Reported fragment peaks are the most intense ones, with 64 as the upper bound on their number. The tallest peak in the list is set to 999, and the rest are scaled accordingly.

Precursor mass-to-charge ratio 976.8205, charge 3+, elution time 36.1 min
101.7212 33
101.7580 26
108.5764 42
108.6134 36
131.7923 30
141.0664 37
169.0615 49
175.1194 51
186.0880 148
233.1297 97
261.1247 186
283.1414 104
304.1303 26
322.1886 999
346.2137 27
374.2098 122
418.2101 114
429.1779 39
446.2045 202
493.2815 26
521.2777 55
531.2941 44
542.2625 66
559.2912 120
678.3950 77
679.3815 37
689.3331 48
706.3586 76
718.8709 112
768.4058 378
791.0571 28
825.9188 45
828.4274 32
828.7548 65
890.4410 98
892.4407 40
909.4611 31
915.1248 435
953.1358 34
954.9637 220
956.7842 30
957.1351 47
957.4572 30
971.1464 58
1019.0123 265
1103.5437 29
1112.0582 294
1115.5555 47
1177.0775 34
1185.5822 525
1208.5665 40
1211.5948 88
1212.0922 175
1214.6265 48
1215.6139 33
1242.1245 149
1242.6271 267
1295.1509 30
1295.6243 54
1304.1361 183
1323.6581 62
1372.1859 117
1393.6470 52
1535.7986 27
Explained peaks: {"y1 +R": 175.12, "y2 +F": 322.19, "y5 +IKD": 678.40, "y12 2+": 718.87, "y13 +V": 1535.80, "y13 2+": 768.41, "y14 2+ +D": 825.92, "y15 2+ +E": 890.44, "y16 2+ +E": 954.96, "y17 2+ +K": 1019.01, "y18 2+ +W": 1112.06, "y19 2+ +F": 1185.58, "y20 2+ +I": 1242.12, "y21 2+ +Y": 1323.66, "y22 2+ +P": 1372.19, "y22 3+": 915.12, "y23 3+ +N": 953.14, "b2 +AN": 186.09, "b3 +P": 283.14, "b4 +Y": 446.20, "b5 +I": 559.29, "b6 +F": 706.36, "b7 +W": 892.44, "b11": 1393.65, "b22 2+": 1304.14, "y18-NH3 2+": 1103.54, "y19-NH3 2+": 1177.08, "b2-NH3": 169.06, "b4-NH3": 429.18, "b5-NH3": 542.26, "b6-NH3": 689.33, "b22-NH3 2+": 1295.62, "a4": 418.21, "a5": 531.29, "precursor-NH3 3+": 971.15, "internal PY-CO": 233.13, "internal PY": 261.12, "internal PYI": 374.21, "internal PYIF": 521.28, "y20 2+ isotope": 1242.63}
Interpretation: ANPYIFWKEEDVPGGFERDIKDFR
Estimated confidence: 99%
PTMs: none
Error: +5.3 ppm
Explained intensity: 85%
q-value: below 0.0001
Observed mass: 2927.440 Da

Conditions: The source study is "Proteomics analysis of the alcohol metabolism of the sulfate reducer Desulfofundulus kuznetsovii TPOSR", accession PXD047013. organism=Desulfofundulus sp. TPOSR. The sample: strain: TPOSR (DSM 110707); genome: GCF_011393055.1; material: cells; treatment: lactate (20 mM) as electron donor; time: mid-exponential phase. Protein digestion was performed with trypsin. The fragmentation method was HCD, and the measurements were made on Orbitrap Exploris 480.